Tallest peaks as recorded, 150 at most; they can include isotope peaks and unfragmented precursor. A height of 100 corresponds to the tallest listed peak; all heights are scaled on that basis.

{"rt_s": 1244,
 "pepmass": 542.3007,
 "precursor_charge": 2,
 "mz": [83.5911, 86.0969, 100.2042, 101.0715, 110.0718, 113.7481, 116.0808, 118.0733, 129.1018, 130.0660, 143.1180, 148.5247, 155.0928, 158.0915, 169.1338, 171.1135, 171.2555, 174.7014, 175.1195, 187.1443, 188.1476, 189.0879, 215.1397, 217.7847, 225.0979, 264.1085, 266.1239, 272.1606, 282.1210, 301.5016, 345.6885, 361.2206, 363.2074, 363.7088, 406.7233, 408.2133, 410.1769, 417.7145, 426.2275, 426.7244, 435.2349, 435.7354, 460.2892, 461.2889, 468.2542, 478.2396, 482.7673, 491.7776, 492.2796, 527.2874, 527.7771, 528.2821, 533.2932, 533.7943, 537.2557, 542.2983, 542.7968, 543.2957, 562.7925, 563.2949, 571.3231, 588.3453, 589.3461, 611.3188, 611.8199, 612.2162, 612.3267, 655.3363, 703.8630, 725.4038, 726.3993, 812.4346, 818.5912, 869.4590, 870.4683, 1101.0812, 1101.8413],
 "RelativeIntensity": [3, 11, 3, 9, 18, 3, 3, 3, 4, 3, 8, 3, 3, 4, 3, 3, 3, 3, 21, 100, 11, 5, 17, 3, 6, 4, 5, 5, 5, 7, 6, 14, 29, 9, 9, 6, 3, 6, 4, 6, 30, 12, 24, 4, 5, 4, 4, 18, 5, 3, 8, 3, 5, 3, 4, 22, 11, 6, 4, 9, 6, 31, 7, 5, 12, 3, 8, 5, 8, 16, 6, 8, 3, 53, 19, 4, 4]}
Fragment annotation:
175.1195,y1
361.2206,y3
460.2892,y4
588.3453,y5
725.4038,y6
363.2074,y6²⁺
812.4346,y7
406.7233,y7²⁺
869.4590,y8
435.2349,y8²⁺
491.7776,y9²⁺
215.1397,b2
272.1606,b3
158.0915,y1-NH3
571.3231,y5-NH3
426.2275,y8-H2O²⁺
426.7244,y8-NH3²⁺
482.7673,y9-H2O²⁺
478.2396,b5-H2O
187.1443,a2
533.2932,parent-H2O²⁺
542.2983,parent²⁺
143.1180,internal LG-CO
171.1135,internal LG
225.0979,internal SH
264.1085,internal GSH-H2O
266.1239,internal HQ
282.1210,internal GSH
410.1769,internal GSHQ
86.0969,imm(L/I)
101.0715,imm(Q)
110.0718,imm(H)
188.1476,a2+i
363.7088,y6²⁺+i
435.7354,y8²⁺+i
461.2889,y4+i
492.2796,y9²⁺+i
533.7943,parent-H2O²⁺+i
542.7968,parent²⁺+i
543.2957,parent²⁺+2i
589.3461,y5+i
870.4683,y8+i
Peptide matches:
  TLGSHQVSVR, 99%
Modifications: none
Molecular formula: C45H78N16O15
Precursor mass error: +3.3 ppm
Bonds covered: 8 of 9
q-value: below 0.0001
Protein: Large ribosomal subunit protein bL9 (rplI, A0ABY6IBA9)
Species: Streptomyces peucetius

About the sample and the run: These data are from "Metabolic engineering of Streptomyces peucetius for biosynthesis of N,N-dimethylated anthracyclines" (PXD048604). Sample species: Streptomyces peucetius subsp. caesius. Proteolysis: trypsin. Acquisition details: instrument Q Exactive HF, fragmentation HCD.